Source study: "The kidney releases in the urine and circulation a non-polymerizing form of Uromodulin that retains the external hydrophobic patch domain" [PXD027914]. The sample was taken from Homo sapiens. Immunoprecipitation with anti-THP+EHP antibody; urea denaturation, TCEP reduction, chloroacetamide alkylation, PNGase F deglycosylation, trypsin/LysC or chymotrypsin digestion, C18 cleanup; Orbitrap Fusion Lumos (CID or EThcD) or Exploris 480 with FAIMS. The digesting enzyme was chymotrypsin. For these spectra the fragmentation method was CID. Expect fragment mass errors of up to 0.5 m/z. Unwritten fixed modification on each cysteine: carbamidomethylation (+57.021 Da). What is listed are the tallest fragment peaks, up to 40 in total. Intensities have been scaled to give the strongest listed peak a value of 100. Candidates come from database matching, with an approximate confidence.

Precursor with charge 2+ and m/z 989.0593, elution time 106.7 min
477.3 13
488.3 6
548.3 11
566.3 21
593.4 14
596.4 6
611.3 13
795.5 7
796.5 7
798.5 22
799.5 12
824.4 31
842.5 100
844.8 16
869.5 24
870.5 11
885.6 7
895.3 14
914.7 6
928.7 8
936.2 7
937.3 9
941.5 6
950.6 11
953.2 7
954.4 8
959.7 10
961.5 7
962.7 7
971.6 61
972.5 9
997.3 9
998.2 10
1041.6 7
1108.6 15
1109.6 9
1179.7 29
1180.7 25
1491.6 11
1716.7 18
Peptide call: LGRVAVSADPNVPNVVVTGL (fairly confident)
Calculated monoisotopic mass: 1976.1055 Da
Error: -0.7 ppm
Share of listed intensity explained: 30%
Backbone bonds with an ion: 5 of 19
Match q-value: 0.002
Source protein: Rho GDP-dissociation inhibitor 1 (ARHGDIA, P52565)
Order taken from the database: L1-V6, S7-D9, P10-V12, P13-V15, T18-L20
Peak assignments: y5 = 488.3, b6 = 596.4, y8 = 798.5, y8 isotope = 799.5, b17++ = 844.8, b9 = 869.5, b9 isotope = 870.5, b18++ or y18-H2O++ = 895.3, y11 = 1108.6, y11 isotope = 1109.6, b12 = 1179.7, b12 isotope = 1180.7